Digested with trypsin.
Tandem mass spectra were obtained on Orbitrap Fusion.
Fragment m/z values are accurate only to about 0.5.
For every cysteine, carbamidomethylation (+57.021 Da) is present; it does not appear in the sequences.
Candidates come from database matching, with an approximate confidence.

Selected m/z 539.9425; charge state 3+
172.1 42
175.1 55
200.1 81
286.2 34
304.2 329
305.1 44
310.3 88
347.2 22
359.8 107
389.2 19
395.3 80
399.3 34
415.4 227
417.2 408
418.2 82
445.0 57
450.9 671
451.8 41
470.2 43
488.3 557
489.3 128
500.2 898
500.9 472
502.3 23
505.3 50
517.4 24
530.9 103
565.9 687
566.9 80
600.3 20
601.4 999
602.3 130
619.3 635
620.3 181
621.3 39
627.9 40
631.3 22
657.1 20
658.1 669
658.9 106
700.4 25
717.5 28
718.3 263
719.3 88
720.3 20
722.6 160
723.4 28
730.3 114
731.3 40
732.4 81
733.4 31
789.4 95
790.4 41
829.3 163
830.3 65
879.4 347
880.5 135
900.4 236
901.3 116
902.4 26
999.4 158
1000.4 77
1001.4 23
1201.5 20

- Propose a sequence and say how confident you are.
  IAQECGAVAVMALER
Posterior probability: 0.99
Could also be: nothing close

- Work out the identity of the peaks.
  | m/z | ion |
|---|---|
| 175.1 | y1+ +R |
| 304.2 | y2+ +E |
| 417.2 | y3+ +L |
| 488.3 | y4+ +A |
| 619.3 | y5+ +M |
| 310.3 | y5++ |
| 718.3 | y6+ +V |
| 359.8 | y6++ |
| 789.4 | y7+ +A |
| 395.3 | y7++ |
| 445.0 | y8++ +V |
| 717.5 | y13++ |
| 730.3 | b7+ |
| 829.3 | b8+ +V |
| 415.4 | b8++ |
| 900.4 | b9+ +A |
| 450.9 | b9++ |
| 999.4 | b10+ +V |
| 500.2 | b10++ |
| 565.9 | b11++ +M |
| 1201.5 | b12+ +A |
| 601.4 | b12++ |
| 658.1 | b13++ +L |
| 722.6 | b14++ +E |
| 286.2 | y2-H2O+ |
| 399.3 | y3-H2O+ |
| 470.2 | y4-H2O+ |
| 700.4 | y6-H2O+ |
| 631.3 | a6+ |
| 418.2 | y3+ isotope |
| 489.3 | y4+ isotope |
| 620.3 | y5+ isotope |
| 719.3 | y6+ isotope |
| 731.3 | b7+ isotope |
| 790.4 | y7+ isotope |
| 830.3 | b8+ isotope |
| 901.3 | b9+ isotope |
| 1000.4 | b10+ isotope |

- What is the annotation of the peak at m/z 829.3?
  The peak at m/z 829.3 is b8+: the first 8 residues (IAQECGAV), charge 1+.

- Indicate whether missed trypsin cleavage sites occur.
  No site was missed.